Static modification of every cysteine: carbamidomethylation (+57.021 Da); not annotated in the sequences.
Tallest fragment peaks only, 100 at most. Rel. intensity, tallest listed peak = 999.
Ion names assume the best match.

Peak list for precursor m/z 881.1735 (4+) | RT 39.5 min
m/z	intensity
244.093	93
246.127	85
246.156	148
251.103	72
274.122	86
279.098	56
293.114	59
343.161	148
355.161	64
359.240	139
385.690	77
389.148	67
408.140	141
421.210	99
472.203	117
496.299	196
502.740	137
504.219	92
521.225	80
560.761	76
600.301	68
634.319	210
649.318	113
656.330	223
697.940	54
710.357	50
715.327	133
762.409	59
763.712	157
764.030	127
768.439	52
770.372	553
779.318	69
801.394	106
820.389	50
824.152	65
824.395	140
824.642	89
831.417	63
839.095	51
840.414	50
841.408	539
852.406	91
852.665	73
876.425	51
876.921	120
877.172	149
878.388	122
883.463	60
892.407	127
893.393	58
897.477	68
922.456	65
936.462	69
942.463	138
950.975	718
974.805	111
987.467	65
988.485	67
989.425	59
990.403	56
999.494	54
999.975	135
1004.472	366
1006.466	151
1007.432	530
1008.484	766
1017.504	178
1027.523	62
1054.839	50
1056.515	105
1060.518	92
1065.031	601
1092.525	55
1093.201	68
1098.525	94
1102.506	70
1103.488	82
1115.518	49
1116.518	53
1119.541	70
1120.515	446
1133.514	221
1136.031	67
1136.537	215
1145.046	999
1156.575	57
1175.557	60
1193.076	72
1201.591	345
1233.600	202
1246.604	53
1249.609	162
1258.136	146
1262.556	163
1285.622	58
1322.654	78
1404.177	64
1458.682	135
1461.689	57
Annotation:
y19++: 1145.05
y17++: 1008.48
y16++: 950.98
y18++: 1065.03
y6: 770.37
y7: 841.41
b8: 1007.43
b9: 1120.52
y8: 1004.47
y20++: 1201.59
y5: 656.33
y9: 1133.51
y19-NH3++: 1136.54
y16+++: 634.32
b10: 1233.60
y4: 496.30
y25+++: 1017.50
y10: 1262.56
y21-NH3++: 1249.61
precursor-NH3++++ isotope: 877.17
b3: 343.16
y2: 246.16
y21++: 1258.14
int. DYE: 408.14
y27++++ isotope: 824.40
y3: 359.24
y16-NH3++: 942.46
y8++: 502.74
y17-NH3++: 999.98
y12: 1458.68
b6: 715.33
b7: 878.39
precursor-NH3++++: 876.92
b4: 472.20
y24+++: 974.81
y20+++: 801.39
y18-NH3++: 1056.52
y7++: 421.21
y27+++: 1098.53
int. NE: 244.09
y26+++: 1060.52
b8++: 504.22
y27++++ 2nd isotope: 824.64
int. LC: 274.12
int. LC-CO: 246.13
b9-NH3: 1103.49
int. DYEL: 521.23
y22++: 1322.65
y6++: 385.69
b9++: 560.76
int. DY-CO: 251.10
y20-NH3++: 1193.08
b9-H2O: 1102.51
y23+++: 936.46
b5: 600.30
int. CLD: 389.15
y19-H2O++: 1136.03
y27++++: 824.15
y23++: 1404.18
b8-H2O: 989.43
int. YE: 293.11
y24++: 1461.69
int. DY: 279.10
b8-NH3: 990.40
a9: 1092.53
b28+++: 1116.52
y21+++: 839.10
y18+++: 710.36
ID: N[Deamidated]LNEKDYELLCLDGTRKPVEEYANCHLAR (confidence 85%) / NLN[Deamidated]EKDYELLCLDGTRKPVEEYANCHLAR (confidence 15%)
These differ only in where the modification sits.
Monoisotopic mass: 3520.6715 Da
Precursor mass error: -1.9 ppm
Share of listed intensity explained: 84%
Protein match: Serotransferrin (TF, P02787)
Organism: Homo sapiens
Neutral mass: 3520.665 Da
Order not shown by the fragments: N1-L2, G14-K17, P18-V19

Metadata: The sample was obtained from Homo sapiens. Conditions of this sample: strain: primary adipose-derived stem cells; medium: StemPro E8 serum- and albumin-free medium; time: 24 h preconditioning; method: nanoUPLC C18 reversed phase, Q Exactive Plus, positive mode, label-free. Enzymatic digestion was performed using trypsin. Fragmentation method: HCD.